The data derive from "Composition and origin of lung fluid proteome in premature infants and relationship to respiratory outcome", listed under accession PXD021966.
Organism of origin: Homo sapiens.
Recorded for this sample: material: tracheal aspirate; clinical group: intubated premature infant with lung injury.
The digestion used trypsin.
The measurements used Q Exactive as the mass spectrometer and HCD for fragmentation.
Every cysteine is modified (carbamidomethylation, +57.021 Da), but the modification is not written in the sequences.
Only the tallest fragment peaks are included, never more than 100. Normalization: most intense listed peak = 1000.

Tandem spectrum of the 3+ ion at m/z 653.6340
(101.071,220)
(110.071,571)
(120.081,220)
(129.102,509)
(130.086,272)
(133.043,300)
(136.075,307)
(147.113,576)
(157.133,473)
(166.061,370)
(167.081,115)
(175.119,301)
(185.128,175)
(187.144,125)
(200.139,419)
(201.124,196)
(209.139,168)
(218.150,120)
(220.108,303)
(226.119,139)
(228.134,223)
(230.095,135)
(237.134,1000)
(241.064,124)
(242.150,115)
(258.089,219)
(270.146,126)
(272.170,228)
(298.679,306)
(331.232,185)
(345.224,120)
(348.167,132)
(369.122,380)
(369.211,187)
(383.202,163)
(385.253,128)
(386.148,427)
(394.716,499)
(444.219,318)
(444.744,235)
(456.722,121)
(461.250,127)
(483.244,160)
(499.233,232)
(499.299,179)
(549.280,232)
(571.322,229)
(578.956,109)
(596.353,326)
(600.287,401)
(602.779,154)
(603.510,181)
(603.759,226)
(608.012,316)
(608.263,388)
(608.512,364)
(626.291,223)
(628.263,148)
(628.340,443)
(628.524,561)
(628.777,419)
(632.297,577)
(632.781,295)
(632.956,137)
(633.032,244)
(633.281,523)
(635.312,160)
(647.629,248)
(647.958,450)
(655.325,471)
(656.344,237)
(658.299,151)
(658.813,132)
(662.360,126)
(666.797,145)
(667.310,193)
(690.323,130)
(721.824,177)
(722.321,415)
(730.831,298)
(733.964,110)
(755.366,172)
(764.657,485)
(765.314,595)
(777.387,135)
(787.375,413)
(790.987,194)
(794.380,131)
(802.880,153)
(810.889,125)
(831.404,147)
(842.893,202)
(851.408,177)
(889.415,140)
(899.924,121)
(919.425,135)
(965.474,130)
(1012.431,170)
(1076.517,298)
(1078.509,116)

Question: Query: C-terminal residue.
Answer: It is arginine (R).

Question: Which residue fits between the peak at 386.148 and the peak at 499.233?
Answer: gap=113.085; residue=leucine or isoleucine (L/I); residue mass=113.084

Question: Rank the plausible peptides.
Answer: CPQLQQYEM(ox)HGPEGLR [confident]

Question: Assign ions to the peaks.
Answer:
101.071	imm(Q)
110.071	imm(H)
133.043	a(1)
136.075	imm(Y)
175.119	y(1)
230.095	a(2)
258.089	b(2)
345.224	y(3)
369.122	b(3)-17
383.202	y(7)^2
386.148	b(3)
456.722	y(8)^2
499.233	b(4)
571.322	y(5)
600.287	y(15)^3
602.779	y(10)^2
628.340	y(6)
632.297	precursor-64^3
647.629	precursor-18^3
647.958	precursor-17^3
666.797	y(11)^2
721.824	y(12)-18^2
722.321	y(12)-17^2
730.831	y(12)^2
787.375	y(13)^2
842.893	y(14)-17^2
851.408	y(14)^2
899.924	y(15)^2